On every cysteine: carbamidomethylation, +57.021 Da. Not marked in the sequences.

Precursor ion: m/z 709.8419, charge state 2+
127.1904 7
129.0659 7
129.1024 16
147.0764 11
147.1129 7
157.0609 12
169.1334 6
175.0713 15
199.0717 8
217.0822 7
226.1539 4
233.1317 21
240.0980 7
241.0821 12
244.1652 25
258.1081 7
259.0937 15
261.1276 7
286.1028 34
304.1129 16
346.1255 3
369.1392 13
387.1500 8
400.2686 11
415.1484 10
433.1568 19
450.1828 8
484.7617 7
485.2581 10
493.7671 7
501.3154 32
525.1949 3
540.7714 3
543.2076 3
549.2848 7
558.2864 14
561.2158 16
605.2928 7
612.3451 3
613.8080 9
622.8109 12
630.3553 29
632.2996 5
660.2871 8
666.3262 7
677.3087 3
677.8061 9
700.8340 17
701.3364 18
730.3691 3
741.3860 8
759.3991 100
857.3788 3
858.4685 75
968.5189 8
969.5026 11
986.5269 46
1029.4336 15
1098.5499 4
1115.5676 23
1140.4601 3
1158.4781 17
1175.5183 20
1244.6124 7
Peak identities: y1 = 147.1129 | y2 = 244.1652 | y3 = 400.2686 | y4 = 501.3154 | y5 = 630.3553 | y6 = 759.3991 | y7 = 858.4685 | y8 = 986.5269 | y8^2+ = 493.7671 | y9 = 1115.5676 | y9^2+ = 558.2864 | y10 = 1244.6124 | y10^2+ = 622.8109 | y11^2+ = 666.3262 | b2 = 175.0713 | b3 = 304.1129 | b4 = 433.1568 | b5 = 561.2158 | b6 = 660.2871 | b10 = 1175.5183 | y1-18 = 129.1024 | y2-18 = 226.1539 | y5-18 = 612.3451 | y6-18 = 741.3860 | y8-18 = 968.5189 | y8-17 = 969.5026 | y8-18^2+ = 484.7617 | y8-17^2+ = 485.2581 | y9-17 = 1098.5499 | y9-18^2+ = 549.2848 | y10-18^2+ = 613.8080 | b2-18 = 157.0609 | b3-18 = 286.1028 | b4-18 = 415.1484 | b5-18 = 543.2076 | a2 = 147.0764 | precursor-18^2+ = 700.8340 | internal SE-18 = 199.0717 | internal SE = 217.0822 | internal EQ-18 = 240.0980 | internal EE-18 = 241.0821 | internal EQ = 258.1081 | internal EE = 259.0937 | internal SEE = 346.1255 | internal EEQ-18 = 369.1392 | internal EEQ = 387.1500 | precursor-18^2+ 13C = 701.3364
Matches:
#1 SSEEQVEETRPK, very strong, 99%
Calculated mass: 1417.6685 Da
Precursor error: +0.5 ppm
Bonds covered: 11 of 11
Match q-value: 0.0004
From protein: Failed axon connections-like (FAXC, A0A2B4RTU5)
Taxon: Stylophora pistillata
Peptide ends: one end was not made by the enzyme
Residues whose order the peaks leave open: none

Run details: Protein digestion was performed with trypsin. The fragmentation method was HCD.